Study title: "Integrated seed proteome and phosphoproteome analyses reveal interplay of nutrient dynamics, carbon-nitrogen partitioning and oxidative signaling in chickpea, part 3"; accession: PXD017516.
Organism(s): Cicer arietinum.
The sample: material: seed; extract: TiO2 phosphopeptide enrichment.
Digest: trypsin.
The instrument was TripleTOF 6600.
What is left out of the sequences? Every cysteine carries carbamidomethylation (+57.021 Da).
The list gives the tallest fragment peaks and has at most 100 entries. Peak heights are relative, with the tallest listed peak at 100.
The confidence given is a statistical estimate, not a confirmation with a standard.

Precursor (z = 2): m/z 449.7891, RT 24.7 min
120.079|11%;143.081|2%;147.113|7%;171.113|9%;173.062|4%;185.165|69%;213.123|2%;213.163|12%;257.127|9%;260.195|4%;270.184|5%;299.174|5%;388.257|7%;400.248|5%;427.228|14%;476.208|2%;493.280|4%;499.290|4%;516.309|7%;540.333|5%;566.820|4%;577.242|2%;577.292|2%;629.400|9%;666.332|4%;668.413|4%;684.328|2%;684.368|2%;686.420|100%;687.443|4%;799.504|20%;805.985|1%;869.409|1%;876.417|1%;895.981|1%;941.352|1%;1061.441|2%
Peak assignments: y1 (147.113) | y2 (260.195) | y3 (388.257) | y4 (516.309) | y5 (629.400) | y6 (686.420) | y7 (799.504) | y7(2+) (400.248) | b2 (213.163) | b3 (270.184) | y4-NH3 (499.290) | a2 (185.165) | int. LG (171.113) | int. QQ (257.127) | int. GIQ (299.174) | int. GIQQ (427.228)
Putative peptide: VLGIQQIK
Confidence: very likely, 95%
Modified residues: none
Calculated monoisotopic mass: 897.5648 Da
Bonds covered: 7 of 7
Observed mass: 897.564 Da
Residues the ladder does not order: none